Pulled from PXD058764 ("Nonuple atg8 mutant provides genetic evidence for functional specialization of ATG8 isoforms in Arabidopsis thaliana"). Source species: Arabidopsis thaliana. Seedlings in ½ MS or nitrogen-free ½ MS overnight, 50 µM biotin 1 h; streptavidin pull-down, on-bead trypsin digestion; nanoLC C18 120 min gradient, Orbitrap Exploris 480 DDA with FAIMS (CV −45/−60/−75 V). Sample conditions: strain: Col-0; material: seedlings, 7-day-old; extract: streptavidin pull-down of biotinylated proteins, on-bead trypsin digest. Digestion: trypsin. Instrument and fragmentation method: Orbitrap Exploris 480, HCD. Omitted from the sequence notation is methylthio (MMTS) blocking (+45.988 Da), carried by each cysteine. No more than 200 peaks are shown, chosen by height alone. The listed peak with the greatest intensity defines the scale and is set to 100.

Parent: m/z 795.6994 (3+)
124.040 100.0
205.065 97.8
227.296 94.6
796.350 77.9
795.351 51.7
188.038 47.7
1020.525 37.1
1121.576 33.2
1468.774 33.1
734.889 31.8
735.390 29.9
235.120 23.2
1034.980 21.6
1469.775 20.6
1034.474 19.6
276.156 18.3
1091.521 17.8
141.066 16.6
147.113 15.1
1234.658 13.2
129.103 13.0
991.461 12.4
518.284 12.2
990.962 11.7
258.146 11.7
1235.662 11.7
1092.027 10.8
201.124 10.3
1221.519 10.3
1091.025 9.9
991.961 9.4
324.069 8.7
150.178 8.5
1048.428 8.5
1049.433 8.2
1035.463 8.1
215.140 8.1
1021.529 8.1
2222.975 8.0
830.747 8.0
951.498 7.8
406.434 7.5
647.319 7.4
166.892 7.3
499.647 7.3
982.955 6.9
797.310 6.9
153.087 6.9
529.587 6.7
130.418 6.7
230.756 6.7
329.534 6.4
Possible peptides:
- GM(+15.99)ISSCFEPHLTPYIELEEK	confident
Molecular formula: C105H161N23O34S3 | Calculated monoisotopic mass: 2384.0738 Da | Precursor error: +1.1 ppm | Explained intensity: 49%
Peak labels: 129.103 is y(1)-H2O, 141.066 is b(2)-CH4SO, 147.113 is y(1), 201.124 is internal IS, 205.065 is b(2), 215.140 is internal LT, 235.120 is internal PH, 258.146 is y(2)-H2O, 276.156 is y(2), 324.069 is internal SSC, 518.284 is y(4), 734.889 is y(12)^2+, 735.390 is y(12)^2+ 13C, 1020.525 is y(8), 1021.529 is y(8) 13C, 1034.474 is y(17)^2+, 1034.980 is y(17)^2+ 13C, 1091.025 is y(18)^2+, 1091.521 is y(18)^2+ 13C, 1092.027 is y(18)^2+ 13C2, 1121.576 is y(9), 1234.658 is y(10), 1235.662 is y(10) 13C, 1468.774 is y(12), 1469.775 is y(12) 13C